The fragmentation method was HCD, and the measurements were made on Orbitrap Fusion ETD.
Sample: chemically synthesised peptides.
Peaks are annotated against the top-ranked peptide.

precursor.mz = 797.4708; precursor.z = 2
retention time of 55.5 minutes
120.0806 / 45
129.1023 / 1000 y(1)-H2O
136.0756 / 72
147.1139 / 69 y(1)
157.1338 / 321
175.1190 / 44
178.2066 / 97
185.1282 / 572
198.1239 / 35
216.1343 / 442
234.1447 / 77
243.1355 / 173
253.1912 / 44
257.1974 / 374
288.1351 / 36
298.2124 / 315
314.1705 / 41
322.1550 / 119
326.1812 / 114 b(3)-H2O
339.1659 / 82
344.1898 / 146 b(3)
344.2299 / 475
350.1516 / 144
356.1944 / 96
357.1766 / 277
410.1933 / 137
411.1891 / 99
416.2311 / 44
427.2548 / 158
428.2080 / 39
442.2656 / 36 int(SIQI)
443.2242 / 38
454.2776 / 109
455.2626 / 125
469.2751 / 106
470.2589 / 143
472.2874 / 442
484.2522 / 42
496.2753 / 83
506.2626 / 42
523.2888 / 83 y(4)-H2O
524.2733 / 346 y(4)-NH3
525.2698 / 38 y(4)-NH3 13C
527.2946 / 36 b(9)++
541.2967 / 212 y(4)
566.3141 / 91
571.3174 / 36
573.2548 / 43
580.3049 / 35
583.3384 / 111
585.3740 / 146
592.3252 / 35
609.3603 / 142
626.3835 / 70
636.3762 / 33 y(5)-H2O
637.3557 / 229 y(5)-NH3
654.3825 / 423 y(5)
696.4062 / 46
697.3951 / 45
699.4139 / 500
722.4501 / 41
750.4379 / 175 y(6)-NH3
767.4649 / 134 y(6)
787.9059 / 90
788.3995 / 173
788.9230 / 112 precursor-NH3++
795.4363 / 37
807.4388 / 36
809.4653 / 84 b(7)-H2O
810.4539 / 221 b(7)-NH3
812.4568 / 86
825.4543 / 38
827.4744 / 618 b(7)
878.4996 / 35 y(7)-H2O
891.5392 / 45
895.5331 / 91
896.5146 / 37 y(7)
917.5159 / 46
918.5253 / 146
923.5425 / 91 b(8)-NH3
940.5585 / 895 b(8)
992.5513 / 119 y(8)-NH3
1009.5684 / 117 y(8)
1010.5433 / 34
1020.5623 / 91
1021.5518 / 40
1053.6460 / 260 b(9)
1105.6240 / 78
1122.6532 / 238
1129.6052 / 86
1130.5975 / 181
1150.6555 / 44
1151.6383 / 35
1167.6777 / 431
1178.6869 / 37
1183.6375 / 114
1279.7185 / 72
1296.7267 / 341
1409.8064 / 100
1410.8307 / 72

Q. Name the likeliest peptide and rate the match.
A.
  QKSIQIELLKHEK [0.99]

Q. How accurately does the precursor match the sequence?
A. Taking 797.4698 as the calculated m/z, the error equals +1.3 ppm.

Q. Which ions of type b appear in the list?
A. b3, b7, b8 and b9.